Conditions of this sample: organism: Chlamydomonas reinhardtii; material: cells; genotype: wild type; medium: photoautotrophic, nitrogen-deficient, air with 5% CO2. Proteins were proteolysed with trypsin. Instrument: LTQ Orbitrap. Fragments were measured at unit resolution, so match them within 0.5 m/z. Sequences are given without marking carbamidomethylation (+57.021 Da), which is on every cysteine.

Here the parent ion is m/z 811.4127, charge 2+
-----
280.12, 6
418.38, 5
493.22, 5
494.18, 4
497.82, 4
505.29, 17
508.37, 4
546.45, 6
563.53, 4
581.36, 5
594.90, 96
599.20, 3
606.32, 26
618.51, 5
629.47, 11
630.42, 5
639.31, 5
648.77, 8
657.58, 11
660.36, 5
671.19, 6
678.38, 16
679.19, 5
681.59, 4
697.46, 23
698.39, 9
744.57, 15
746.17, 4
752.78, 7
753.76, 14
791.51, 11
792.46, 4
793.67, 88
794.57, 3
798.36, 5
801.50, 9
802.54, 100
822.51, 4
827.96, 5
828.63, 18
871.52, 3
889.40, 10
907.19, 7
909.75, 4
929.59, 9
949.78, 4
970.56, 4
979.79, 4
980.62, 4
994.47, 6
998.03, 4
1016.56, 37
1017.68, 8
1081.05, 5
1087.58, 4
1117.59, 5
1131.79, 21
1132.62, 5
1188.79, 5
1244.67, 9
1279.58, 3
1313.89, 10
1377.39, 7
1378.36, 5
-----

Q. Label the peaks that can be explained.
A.
y4: 418.38
y5: 505.29
y6: 618.51
y8: 828.63
y9: 929.59
y10: 1016.56
y11: 1131.79
y12: 1244.67
b5: 606.32
b10: 1117.59
y13-H3PO4: 1313.89
y13-H3PO4++: 657.58
b3-H3PO4: 280.12
b5-H3PO4: 508.37
b8-H2O: 889.40
y7-H2O or y13-H2O++: 697.46
precursor-H2O++: 802.54
y10 M+1: 1017.68
y11 M+1: 1132.62

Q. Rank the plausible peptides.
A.
1. LPS[Phospho]IDSTLPLSAATR (0.99)

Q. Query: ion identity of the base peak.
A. The signal at m/z 802.54 corresponds to precursor-H2O++, namely the whole peptide after loss of water.

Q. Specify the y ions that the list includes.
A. y4, y5, y6, y8, y9, y10, y11 and y12.